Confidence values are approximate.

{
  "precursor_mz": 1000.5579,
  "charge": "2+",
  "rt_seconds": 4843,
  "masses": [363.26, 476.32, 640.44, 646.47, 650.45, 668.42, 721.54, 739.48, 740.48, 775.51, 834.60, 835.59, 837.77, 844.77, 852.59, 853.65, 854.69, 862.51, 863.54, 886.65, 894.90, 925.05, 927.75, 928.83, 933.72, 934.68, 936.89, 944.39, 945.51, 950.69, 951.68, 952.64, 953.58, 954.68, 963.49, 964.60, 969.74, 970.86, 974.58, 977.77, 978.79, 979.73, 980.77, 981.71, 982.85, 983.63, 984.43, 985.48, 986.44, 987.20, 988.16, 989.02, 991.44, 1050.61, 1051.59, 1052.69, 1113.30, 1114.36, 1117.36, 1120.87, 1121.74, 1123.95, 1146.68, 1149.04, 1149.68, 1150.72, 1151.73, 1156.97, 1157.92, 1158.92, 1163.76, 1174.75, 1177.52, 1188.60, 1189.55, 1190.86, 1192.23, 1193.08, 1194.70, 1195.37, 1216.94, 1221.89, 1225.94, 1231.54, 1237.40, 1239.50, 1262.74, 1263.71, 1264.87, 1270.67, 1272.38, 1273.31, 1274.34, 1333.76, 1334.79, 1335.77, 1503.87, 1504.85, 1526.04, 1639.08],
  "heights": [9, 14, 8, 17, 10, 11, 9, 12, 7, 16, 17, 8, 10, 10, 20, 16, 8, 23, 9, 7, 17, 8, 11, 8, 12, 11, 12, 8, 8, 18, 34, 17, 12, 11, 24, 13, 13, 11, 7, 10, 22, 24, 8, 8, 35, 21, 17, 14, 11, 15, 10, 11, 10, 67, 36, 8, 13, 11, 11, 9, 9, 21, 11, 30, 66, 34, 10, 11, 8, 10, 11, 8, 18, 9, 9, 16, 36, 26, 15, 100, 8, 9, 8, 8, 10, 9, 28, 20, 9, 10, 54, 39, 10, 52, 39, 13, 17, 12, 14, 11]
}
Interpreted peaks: y(3) 363.26 | y(4) 476.32 | y(6) 646.47 | y(7) 775.51 | y(8) 862.51 | y(9) 963.49 | y(10) 1050.61 | y(11) 1149.68 | y(12) 1262.74 | y(13) 1333.76 | y(15) 1503.87 | b(10) 950.69 | b(13) 1225.94 | y(9)-H2O 945.51 | b(7)-NH3 650.45 | b(8)-NH3 721.54 | b(9)-NH3 834.60 | b(10)-NH3 933.72 | b(9)-NH3 13C 835.59 | y(8) 13C 863.54 | y(9) 13C 964.60 | y(10) 13C 1051.59 | y(11) 13C 1150.72 | y(12) 13C 1263.71 | y(13) 13C 1334.79 | y(15) 13C 1504.85
Top candidate: VLNGLGIAIVSTSEGLLTDK, 0.90
Calculated mass: 1999.1201 Da | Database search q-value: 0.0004 | Protein match: Small ribosomal subunit protein uS8 (rpsH, Q8E7S7) | Protein's organism: Streptococcus agalactiae | Observed mass: 1999.101 Da | Order taken from the database: V1-L5, G6-I7, G15-L16, T18-K20

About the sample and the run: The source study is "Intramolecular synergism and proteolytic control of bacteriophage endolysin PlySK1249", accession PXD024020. Organisms in this study: Streptococcus agalactiae FSL S3-026 and Streptococcus dysgalactiae subsp. equisimilis SK1249. Proteins were digested with trypsin. The fragment scans are low resolution (about ±0.5 m/z).